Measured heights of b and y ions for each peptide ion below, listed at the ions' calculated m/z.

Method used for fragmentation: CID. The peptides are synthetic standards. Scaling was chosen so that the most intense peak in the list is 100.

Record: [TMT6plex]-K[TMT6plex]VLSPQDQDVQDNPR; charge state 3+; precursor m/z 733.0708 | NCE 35
272.172 ... 5 [y2+]
294.218 ... 5 [b1++]
343.752 ... 12 [b2++]
386.215 ... 34 [y3+]
400.294 ... 20 [b3++]
422.201 ... 1 [y7++]
443.810 ... 24 [b4++]
492.336 ... 2 [b5++]
501.242 ... 7 [y4+]
556.366 ... 10 [b6++]
587.428 ... 7 [b1+]
613.879 ... 100 [b7++]
629.300 ... 9 [y5+]
656.300 ... 14 [y11++]
677.908 ... 13 [b8++]
686.497 ... 8 [b2+]
699.816 ... 4 [y12++]
728.369 ... 3 [y6+]
735.422 ... 8 [b9++]
784.956 ... 13 [b10++]
799.581 ... 12 [b3+]
843.396 ... 9 [y7+]
848.985 ... 5 [b11++]
886.613 ... 22 [b4+]
906.499 ... 58 [b12++]
963.520 ... 13 [b13++]
971.454 ... 24 [y8+]
1012.047 ... 3 [b14++]
1086.481 ... 10 [y9+]
1111.724 ... 2 [b6+]
1214.540 ... 1 [y10+]
1226.751 ... 3 [b7+]
1311.592 ... 10 [y11+]
1398.624 ... 5 [y12+]
1511.708 ... 1 [y13+]

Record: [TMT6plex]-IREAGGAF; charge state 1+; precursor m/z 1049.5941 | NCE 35
343.254 ... 19 [b1+]
499.355 ... 40 [b2+]
551.246 ... 1 [y6+]
628.398 ... 33 [b3+]
699.435 ... 14 [b4+]
707.347 ... 26 [y7+]
756.457 ... 14 [b5+]
813.478 ... 30 [b6+]
884.515 ... 100 [b7+]

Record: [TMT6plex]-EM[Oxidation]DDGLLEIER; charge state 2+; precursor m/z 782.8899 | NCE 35
417.246 ... 11 [y3+]
621.275 ... 22 [b3+]
736.302 ... 44 [b4+]
829.478 ... 100 [y7+]
944.505 ... 56 [y8+]
1148.534 ... 11 [b8+]

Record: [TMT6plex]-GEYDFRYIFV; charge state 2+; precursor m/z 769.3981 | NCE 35
265.155 ... 1 [y2+]
287.192 ... 2 [b1+]
416.234 ... 5 [b2+]
499.251 ... 9 [b6++]
579.298 ... 3 [b3+]
580.782 ... 6 [b7++]
637.324 ... 8 [b8++]
694.325 ... 100 [b4+]
697.403 ... 4 [y5+]
710.859 ... 20 [b9++]
841.393 ... 2 [b5+]
844.472 ... 94 [y6+]
959.499 ... 1 [y7+]
1122.562 ... 4 [y8+]
1273.641 ... 1 [b8+]

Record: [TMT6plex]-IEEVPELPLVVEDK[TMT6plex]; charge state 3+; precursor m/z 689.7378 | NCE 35
310.676 ... 8 [y3++]
376.276 ... 43 [y1+]
409.745 ... 5 [y5++]
491.303 ... 76 [y2+]
514.813 ... 54 [y7++]
571.355 ... 8 [y8++]
620.345 ... 100 [y3+]
700.408 ... 30 [b4+]
719.414 ... 92 [y4+]
798.458 ... 3 [y12++]
818.482 ... 16 [y5+]
926.503 ... 19 [b6+]
931.566 ... 3 [y6+]
1028.619 ... 16 [y7+]
1039.587 ... 84 [b7+]
1249.724 ... 11 [b9+]
1348.792 ... 3 [b10+]

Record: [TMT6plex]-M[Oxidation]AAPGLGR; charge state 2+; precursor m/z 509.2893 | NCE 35
175.119 ... 40 [y1+]
201.627 ... 2 [y4++]
232.140 ... 4 [y2+]
250.153 ... 2 [y5++]
285.672 ... 12 [y6++]
345.224 ... 5 [y3+]
377.206 ... 56 [b1+]
402.246 ... 17 [y4+]
448.243 ... 36 [b2+]
499.299 ... 100 [y5+]
519.280 ... 77 [b3+]
570.336 ... 39 [y6+]
616.333 ... 4 [b4+]
641.373 ... 99 [y7+]
673.354 ... 25 [b5+]
786.438 ... 44 [b6+]
843.460 ... 41 [b7+]

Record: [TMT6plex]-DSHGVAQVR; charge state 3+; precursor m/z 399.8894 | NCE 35
175.119 ... 6 [y1+]
274.187 ... 4 [y2+]
285.148 ... 70 [b3++]
286.679 ... 1 [y5++]
313.658 ... 100 [b4++]
315.190 ... 2 [y6++]
345.197 ... 63 [b1+]
363.193 ... 57 [b5++]
383.720 ... 7 [y7++]
427.236 ... 73 [y8++]
432.229 ... 16 [b2+]
462.740 ... 14 [b7++]
473.283 ... 84 [y4+]
512.275 ... 7 [b8++]
569.288 ... 11 [b3+]
572.352 ... 25 [y5+]
626.310 ... 7 [b4+]
629.373 ... 73 [y6+]

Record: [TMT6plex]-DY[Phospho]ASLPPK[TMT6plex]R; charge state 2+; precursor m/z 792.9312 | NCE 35
345.197 ... 11 [b1+]
363.745 ... 4 [y4++]
532.377 ... 1 [y2+]
588.227 ... 4 [b2+]
620.836 ... 13 [y8++]
629.430 ... 6 [y3+]
659.264 ... 6 [b3+]
705.875 ... 11 [b8++]
726.482 ... 100 [y4+]
746.296 ... 9 [b4+]
839.566 ... 7 [y5+]
859.380 ... 31 [b5+]
926.598 ... 5 [y6+]
956.433 ... 1 [b6+]
997.636 ... 3 [y7+]
1240.665 ... 9 [y8+]
1410.743 ... 5 [b8+]

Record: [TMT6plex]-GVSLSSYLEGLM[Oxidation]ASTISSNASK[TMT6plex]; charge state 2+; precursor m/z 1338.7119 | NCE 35
463.308 ... 8 [y2+]
473.292 ... 15 [b3+]
534.345 ... 8 [y3+]
586.376 ... 15 [b4+]
648.388 ... 15 [y4+]
673.408 ... 23 [b5+]
735.420 ... 15 [y5+]
760.440 ... 23 [b6+]
822.452 ... 62 [y6+]
923.504 ... 38 [b7+]
935.536 ... 23 [y7+]
1036.588 ... 85 [b8+]
1123.616 ... 38 [y9+]
1165.630 ... 100 [b9+]
1194.653 ... 54 [y10+]
1195.620 ... 23 [y21++]
1222.652 ... 54 [b10+]
1482.771 ... 15 [b12+]
1511.794 ... 38 [y13+]
1553.808 ... 15 [b13+]
1640.836 ... 23 [y14+]
1753.920 ... 15 [y15+]
1854.972 ... 8 [b16+]

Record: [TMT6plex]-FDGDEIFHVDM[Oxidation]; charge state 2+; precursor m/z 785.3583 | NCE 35
281.080 ... 1 [y2+]
380.149 ... 3 [y3+]
453.705 ... 4 [y7++]
492.266 ... 12 [b2+]
517.208 ... 12 [y4+]
595.788 ... 100 [b8++]
645.322 ... 53 [b9++]
664.276 ... 26 [y5+]
702.835 ... 61 [b10++]
777.360 ... 1 [y6+]
793.357 ... 11 [b5+]
906.403 ... 36 [y7+]
1053.509 ... 70 [b7+]
1078.451 ... 6 [y9+]
1190.568 ... 11 [b8+]
1193.478 ... 1 [y10+]
1289.636 ... 2 [b9+]

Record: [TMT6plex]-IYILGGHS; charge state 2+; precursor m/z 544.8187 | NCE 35
243.109 ... 10 [y2+]
300.130 ... 4 [y3+]
343.254 ... 6 [b1+]
357.152 ... 10 [y4+]
373.695 ... 1 [y7++]
470.236 ... 13 [y5+]
492.297 ... 100 [b7++]
506.318 ... 15 [b2+]
583.320 ... 2 [y6+]
619.402 ... 20 [b3+]
732.486 ... 32 [b4+]
746.383 ... 5 [y7+]
789.507 ... 21 [b5+]
846.529 ... 86 [b6+]

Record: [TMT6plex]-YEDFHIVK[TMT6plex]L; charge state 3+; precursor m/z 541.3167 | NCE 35
419.789 ... 7 [y5++]
461.219 ... 78 [b5++]
489.360 ... 31 [y2+]
493.323 ... 83 [y6++]
517.761 ... 43 [b6++]
522.276 ... 3 [b2+]
567.295 ... 12 [b7++]
588.428 ... 70 [y3+]
637.303 ... 100 [b3+]
701.512 ... 37 [y4+]
784.371 ... 25 [b4+]
921.430 ... 5 [b5+]

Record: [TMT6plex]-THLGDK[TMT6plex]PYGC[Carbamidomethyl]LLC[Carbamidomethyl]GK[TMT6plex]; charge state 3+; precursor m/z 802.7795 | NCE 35
331.218 ... 4 [b1+]
376.276 ... 4 [y1+]
433.297 ... 7 [y2+]
468.277 ... 6 [b2+]
555.837 ... 8 [b6++]
581.361 ... 8 [b3+]
593.328 ... 16 [y3+]
600.309 ... 2 [y8++]
604.364 ... 1 [b7++]
638.382 ... 2 [b4+]
648.836 ... 2 [y9++]
685.895 ... 4 [b8++]
706.412 ... 12 [y4+]
714.406 ... 4 [b9++]
753.409 ... 54 [b5+]
794.421 ... 1 [b10++]
819.496 ... 6 [y5+]
827.465 ... 100 [y10++]
850.963 ... 12 [b11++]
884.978 ... 3 [y11++]
907.505 ... 13 [b12++]
913.489 ... 23 [y12++]
970.031 ... 14 [y13++]
979.527 ... 4 [y6+]
987.521 ... 3 [b13++]
1036.548 ... 8 [y7+]
1038.560 ... 14 [y14++]
1110.667 ... 4 [b6+]
1199.611 ... 3 [y8+]
1296.664 ... 11 [y9+]